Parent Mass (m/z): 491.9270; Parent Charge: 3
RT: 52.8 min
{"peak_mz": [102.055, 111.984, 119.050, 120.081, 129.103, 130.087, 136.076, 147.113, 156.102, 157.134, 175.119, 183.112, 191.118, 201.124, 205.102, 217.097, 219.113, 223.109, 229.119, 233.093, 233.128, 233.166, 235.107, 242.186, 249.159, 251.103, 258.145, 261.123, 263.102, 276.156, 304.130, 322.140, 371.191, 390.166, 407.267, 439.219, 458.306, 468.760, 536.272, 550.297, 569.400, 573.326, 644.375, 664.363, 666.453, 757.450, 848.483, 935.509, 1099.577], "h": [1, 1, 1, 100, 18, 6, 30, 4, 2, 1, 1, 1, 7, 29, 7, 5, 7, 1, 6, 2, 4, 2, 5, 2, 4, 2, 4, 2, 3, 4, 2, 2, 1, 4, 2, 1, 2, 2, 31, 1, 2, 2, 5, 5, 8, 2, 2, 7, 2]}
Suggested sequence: FDIYSALKPYEK 0.99
Mods: none | Molecular formula: C71H104N14O20 | Bonds covered: 8 of 11 | From protein: DUF4153 domain-containing protein (TPE_0424, S5ZS79) | Precursor neutral mass: 1472.759 Da
Peak labels:
- imm E, 102.055
- imm F, 120.081
- y1-H2O, 129.103
- y1-NH3, 130.087
- imm Y, 136.076
- y1, 147.113
- DI-CO internal, 201.124
- YS-CO internal, 223.109
- DI internal, 229.119
- YS-H2O internal, 233.093
- PY-CO internal, 233.128
- a2, 235.107
- LK internal, 242.186
- YS internal, 251.103
- y2-H2O, 258.145
- PY internal, 261.123
- b2, 263.102
- y2, 276.156
- YSA-H2O internal, 304.130
- YSA internal, 322.140
- PYE internal, 390.166
- y3, 439.219
- y4, 536.272
- y5, 664.363
- y7, 848.483
- y8, 935.509

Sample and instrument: Recorded for this sample: organism: Treponema pedis; material: cell pellet. The protease used was trypsin. Acquisition was done on Q Exactive.